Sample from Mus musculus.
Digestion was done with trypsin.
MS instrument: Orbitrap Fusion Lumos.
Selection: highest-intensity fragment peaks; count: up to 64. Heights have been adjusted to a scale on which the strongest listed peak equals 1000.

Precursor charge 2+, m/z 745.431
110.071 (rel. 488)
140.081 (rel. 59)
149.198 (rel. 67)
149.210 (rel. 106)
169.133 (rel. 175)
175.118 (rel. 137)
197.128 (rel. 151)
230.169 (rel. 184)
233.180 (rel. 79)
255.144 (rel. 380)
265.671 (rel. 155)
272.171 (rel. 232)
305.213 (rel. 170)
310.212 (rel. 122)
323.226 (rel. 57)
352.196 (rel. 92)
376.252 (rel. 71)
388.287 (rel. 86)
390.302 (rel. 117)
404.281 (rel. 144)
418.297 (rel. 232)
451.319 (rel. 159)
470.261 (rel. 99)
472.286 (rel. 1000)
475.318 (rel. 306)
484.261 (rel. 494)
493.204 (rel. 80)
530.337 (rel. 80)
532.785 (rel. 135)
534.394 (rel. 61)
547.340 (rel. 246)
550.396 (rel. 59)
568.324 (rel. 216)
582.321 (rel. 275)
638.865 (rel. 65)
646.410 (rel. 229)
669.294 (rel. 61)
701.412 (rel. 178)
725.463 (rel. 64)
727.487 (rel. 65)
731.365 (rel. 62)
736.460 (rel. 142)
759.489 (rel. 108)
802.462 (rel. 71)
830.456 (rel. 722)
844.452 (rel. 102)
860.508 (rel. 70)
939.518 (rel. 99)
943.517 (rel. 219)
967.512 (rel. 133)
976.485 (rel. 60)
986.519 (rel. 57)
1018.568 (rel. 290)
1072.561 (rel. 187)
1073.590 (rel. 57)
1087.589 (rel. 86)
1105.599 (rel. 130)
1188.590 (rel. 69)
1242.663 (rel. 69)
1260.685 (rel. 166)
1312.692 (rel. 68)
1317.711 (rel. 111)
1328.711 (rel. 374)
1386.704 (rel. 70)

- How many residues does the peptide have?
  The peptide has 11 residues.

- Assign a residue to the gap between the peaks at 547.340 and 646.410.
  The spacing comes out at 99.070. That corresponds to valine (V), residue mass 99.068.

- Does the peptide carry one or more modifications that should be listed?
  Yes, record a TMTpro tag on the N-terminus.

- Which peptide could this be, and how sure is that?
  [TMTpro]-LEVLSGDSLPR
How sure: firm, 99%

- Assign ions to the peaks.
  175.118 = y_1 | 255.144 = y_2-NH3 | 272.171 = y_2 | 305.213 = intact tag | 390.302 = a_1 | 418.297 = b_1 | 472.286 = y_4 | 547.340 = b_2 | 646.410 = b_3 | 731.365 = y_7 | 759.489 = b_4 | 844.452 = y_8 | 943.517 = y_9 | 1018.568 = b_7 | 1072.561 = y_10 | 1087.589 = b_8-H2O | 1105.599 = b_8